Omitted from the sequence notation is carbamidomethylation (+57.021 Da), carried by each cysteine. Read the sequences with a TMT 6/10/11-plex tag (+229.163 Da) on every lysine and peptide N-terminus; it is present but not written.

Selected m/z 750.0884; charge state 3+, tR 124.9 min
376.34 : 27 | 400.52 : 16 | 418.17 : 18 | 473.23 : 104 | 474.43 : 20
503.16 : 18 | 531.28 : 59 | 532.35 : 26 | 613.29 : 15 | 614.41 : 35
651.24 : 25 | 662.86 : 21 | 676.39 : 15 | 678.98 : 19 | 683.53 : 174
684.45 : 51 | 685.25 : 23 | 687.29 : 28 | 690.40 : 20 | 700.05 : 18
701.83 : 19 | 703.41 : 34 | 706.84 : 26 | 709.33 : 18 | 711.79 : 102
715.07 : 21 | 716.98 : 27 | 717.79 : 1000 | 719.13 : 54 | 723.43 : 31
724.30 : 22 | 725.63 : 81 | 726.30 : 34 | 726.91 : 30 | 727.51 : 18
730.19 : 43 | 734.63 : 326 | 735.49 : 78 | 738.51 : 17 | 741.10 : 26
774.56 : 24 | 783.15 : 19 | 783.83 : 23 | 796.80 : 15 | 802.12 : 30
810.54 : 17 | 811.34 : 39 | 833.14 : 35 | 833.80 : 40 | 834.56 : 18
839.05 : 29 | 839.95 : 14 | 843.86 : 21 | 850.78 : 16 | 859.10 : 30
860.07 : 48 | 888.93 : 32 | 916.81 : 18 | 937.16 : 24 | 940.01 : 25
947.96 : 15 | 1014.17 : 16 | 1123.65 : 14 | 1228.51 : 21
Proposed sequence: TSLPPISPGRYS(+79.97)PIPK
Conf.: 95%
Lower-ranked matches: TSLPPIS(+79.97)PGRYSPIPK (5%)
Mods: phosphorylation on S12
Molecular formula: C95[13C]8H169N22[15N]2O29P
Calculated monoisotopic mass: 2247.2434 Da
Precursor error: -0.0 ppm
Bond coverage: 4 of 15
Protein match: Disks large homolog 2 (Dlg2, Q91XM9)
Neutral mass: 2247.243 Da
Residues the ladder does not order: T1-P5, I6-S12, P13-I14
Matched peaks for the first candidate:
y1: 376.34
y2: 473.23
y2 isotope: 474.43
y4: 683.53
y4 isotope: 684.45
parent-H3PO4 3+: 717.79
b5: 725.63
b12-H3PO4 2+: 734.63
b15 2+: 937.16

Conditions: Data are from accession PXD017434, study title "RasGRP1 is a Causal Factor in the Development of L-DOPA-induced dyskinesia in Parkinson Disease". The sample comes from Mus musculus. The sample: material: striatum; treatment: L-DOPA; extract: phosphopeptide enrichment (Fe-NTA). The protease used was trypsin. Fragment spectra were generated by CID and measured on Orbitrap Fusion. Expect fragment mass errors of up to 0.5 m/z.